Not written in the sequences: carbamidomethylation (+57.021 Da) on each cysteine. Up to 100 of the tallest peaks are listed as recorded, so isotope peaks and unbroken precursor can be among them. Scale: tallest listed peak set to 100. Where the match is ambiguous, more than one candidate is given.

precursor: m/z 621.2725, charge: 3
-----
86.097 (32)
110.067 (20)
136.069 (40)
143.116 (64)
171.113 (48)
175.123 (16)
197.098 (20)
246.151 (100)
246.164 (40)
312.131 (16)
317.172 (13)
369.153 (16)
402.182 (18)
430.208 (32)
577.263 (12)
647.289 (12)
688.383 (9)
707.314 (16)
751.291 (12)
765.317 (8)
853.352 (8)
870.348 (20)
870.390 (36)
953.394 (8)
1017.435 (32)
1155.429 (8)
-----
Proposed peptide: GLAEYSSHFYGSDSDAR
Reliability: probable
Runners-up: -
Modifications: none
Elemental formula: C80H112N22O30
Calculated mass: 1860.7915 Da
Precursor mass error: +2.3 ppm
Matched intensity: 52%
Backbone bonds with an ion: 4 of 16
From protein: Ribosomal RNA large subunit methyltransferase K/L (rlmL, Q8XDB2)
Protein positions: 250-266
Explained peaks:
86.097	immonium L/I
143.116	a2
171.113	b2
246.151	y2
312.131	int. SSH
430.208	y4-H2O
870.348	y8
1017.435	y9

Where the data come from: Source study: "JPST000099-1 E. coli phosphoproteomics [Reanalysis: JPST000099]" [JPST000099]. The sample material stems from Escherichia coli. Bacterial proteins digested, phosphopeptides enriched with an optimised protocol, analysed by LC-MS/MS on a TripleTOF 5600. Experimental condition: extract: phosphopeptide enrichment. The peptides result from digestion with trypsin. Which instrument? TripleTOF 5600.